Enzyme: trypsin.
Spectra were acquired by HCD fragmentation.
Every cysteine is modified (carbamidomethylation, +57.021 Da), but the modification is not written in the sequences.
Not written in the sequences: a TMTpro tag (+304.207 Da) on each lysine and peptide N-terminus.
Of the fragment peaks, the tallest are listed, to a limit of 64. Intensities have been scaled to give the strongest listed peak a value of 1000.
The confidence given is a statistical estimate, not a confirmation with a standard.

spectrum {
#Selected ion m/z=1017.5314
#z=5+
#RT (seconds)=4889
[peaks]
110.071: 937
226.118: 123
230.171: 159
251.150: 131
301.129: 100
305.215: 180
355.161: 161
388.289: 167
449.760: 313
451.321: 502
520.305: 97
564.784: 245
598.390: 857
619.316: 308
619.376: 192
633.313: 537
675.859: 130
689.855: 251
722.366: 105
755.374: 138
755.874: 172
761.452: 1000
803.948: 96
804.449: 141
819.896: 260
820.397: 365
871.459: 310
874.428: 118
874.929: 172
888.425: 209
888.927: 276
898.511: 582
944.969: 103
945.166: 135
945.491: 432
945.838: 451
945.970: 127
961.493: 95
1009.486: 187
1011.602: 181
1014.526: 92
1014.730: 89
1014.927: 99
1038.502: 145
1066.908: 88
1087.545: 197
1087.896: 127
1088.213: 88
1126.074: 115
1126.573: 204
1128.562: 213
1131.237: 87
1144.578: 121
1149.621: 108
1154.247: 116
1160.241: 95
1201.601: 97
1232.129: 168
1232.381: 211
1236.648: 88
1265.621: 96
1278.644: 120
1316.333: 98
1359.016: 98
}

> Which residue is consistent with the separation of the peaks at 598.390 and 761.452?
gap=163.062; residue=tyrosine (Y); residue mass=163.063

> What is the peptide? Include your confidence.
NTVHDQEHIMEHLEGVINKPEAEMSPQELQLHYFK, 99%

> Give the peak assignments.
451.321 = y1, 598.390 = y2, 761.452 = y3, 898.511 = y4, 449.760 = y4^2+, 1011.602 = y5, 803.948 = y10^2+, 1126.074 = y16^2+, 520.305 = b2, 619.376 = b3, 871.459 = b5, 1128.562 = b7, 564.784 = b7^2+, 1265.621 = b8, 633.313 = b8^2+, 689.855 = b9^2+, 755.374 = b10^2+, 819.896 = b11^2+, 888.425 = b12^2+, 944.969 = b13^2+, 1009.486 = b14^2+, 1087.545 = b16^2+, 945.166 = b19^3+, 226.118 = internal PQ, 251.150 = internal HI, 301.129 = internal HY, 355.161 = internal PQE, 110.071 = imm. H, 305.215 = tag ion, 755.874 = b10^2+ iso1, 804.449 = y10^2+ iso1, 820.397 = b11^2+ iso1, 888.927 = b12^2+ iso1, 1126.573 = y16^2+ iso1

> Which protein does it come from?
Multiple coagulation factor deficiency protein 2 (MCFD2, Q8NI22), residues 44 to 78.

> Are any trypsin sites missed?
There are none.

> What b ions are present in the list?
b2, b3, b5, b7, b8, b9, b10, b11, b12, b13, b14, b16 and b19.

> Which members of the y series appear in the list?
y1, y2, y3, y4, y5, y10 and y16.